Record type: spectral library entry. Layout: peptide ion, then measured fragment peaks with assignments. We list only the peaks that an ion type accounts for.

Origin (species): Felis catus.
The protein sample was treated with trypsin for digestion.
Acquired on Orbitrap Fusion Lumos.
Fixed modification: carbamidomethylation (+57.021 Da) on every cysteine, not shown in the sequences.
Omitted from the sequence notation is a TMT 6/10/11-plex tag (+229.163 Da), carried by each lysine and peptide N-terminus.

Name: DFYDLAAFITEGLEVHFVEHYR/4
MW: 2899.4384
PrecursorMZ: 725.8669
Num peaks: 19
120.08 100 imm F
230.17 4 tag ion
475.24 4 y3
492.26 3 b2
494.24 3 y7++
693.35 4 y11++
703.35 3 y5
757.87 3 y12++
770.36 28 b4
808.40 7 y13++
850.42 9 y6
864.94 3 y14++
883.44 11 b5
954.48 10 b6
987.48 12 y7
1025.51 12 b7
1086.55 5 y8
1172.58 3 b8
1215.59 4 y9
Estimated confidence: 0.99